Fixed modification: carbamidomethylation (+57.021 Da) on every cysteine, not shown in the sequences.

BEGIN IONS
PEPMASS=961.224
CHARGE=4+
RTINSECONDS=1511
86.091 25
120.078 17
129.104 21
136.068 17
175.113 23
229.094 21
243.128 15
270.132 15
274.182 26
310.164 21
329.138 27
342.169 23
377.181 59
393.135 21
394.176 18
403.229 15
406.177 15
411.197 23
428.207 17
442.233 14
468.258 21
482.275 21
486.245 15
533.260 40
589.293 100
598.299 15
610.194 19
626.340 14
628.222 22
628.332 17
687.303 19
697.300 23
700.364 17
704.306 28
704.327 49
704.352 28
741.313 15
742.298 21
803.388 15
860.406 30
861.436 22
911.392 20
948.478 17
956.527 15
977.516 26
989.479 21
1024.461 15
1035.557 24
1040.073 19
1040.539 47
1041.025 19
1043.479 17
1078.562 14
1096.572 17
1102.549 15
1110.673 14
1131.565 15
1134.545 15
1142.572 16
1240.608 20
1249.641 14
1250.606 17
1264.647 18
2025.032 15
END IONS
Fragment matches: y2 274.182 | y3 403.229 | y5 589.293 | y6 704.327 | y7 803.388 | y8 860.406 | y10 1102.549 | y20²⁺ 1096.572 | b23²⁺ 1240.608 | y6-NH3 687.303 | b6-H2O 628.222 | b7-H2O 741.313 | b7-NH3 742.298
Putative peptide: EDENTGITSLVVNDYIPSGYKPSLFLEGVDGEEVR - highly likely
Elemental formula: C169H261N41O61 | Theoretical neutral mass: 3840.8582 Da | Bonds covered: 9 of 34 | Organism: Helicobacter pylori | Observed mass: 3840.867 Da | Stretches of unproven order: E1-Y15, I16-S23, L24-F25, L26-E27, G31-E32, V34-R35

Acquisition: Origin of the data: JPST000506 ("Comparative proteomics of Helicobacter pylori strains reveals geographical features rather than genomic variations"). Recorded for this sample: organism: Helicobacter pylori. Protease: trypsin.